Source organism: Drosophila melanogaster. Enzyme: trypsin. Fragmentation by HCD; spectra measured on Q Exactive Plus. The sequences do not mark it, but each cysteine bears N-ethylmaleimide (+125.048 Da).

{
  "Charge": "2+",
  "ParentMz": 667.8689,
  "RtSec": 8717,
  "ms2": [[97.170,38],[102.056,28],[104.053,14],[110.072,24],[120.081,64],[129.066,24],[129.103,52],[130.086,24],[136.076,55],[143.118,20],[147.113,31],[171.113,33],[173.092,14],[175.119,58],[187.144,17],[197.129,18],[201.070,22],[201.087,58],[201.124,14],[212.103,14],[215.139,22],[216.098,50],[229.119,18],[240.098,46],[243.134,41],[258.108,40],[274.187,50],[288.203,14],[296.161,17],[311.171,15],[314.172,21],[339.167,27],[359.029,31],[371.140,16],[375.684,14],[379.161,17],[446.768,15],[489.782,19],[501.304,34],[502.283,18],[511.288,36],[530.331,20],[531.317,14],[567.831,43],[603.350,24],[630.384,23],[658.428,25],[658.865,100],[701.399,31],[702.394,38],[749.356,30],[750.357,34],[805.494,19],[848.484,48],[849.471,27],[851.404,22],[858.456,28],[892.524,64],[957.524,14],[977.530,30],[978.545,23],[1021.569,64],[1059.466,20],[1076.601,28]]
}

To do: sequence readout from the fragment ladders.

Precursor: m/z 667.8689; charge: 2+; neutral mass: 1333.723 Da.

y series | from C-terminus | start H2O + H+ (19.018):
y1 175.119: +156.101 = R
y2 288.203: +113.084 = L/I
y4 530.331: +242.128 = a gap that fits E + L/I, or K + N (order open)
y5 658.428: +128.097 = K
y6 805.494: +147.066 = F
y7 892.524: +87.030 = S
y8 1021.569: +129.045 = E
Gap between the last y ion and the whole peptide (MH+): 313.16 = an open gap

b ions: N-terminus first, starting mass one proton (1.007):
b2 201.087: +200.080 = a gap that fits A + E (order open)
b3 314.172: +113.085 = L/I

What the steps support is <200.080>LESFK<242.128>LR; they leave the rest open. I and L are not distinguished.

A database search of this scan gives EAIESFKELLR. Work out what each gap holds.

- EA: calculated 200.080, observed 200.080
- EL: calculated 242.127, observed 242.128
Peptide mass: 1333.724 Da (calculated).

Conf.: 0.99
Peaks accounted for: 175.119 [y1], 288.203 [y2], 530.331 [y4], 658.428 [y5], 805.494 [y6], 892.524 [y7], 446.768 [y7++], 1021.569 [y8], 511.288 [y8++], 567.831 [y9++], 603.350 [y10++], 201.087 [b2], 314.172 [b3], 502.283 [y8-H2O++], 296.161 [b3-H2O], 102.056 [a1], 173.092 [a2], 658.865 [precursor-H2O++], 120.081 [immonium F]
Probably co-isolated: EQVEFAVEAIAK (2+), giving 147.113 [y1], 258.108 [b2], 531.317 [y5], 630.384 [y6], 848.484 [y8], 977.530 [y9], 1076.601 [y10]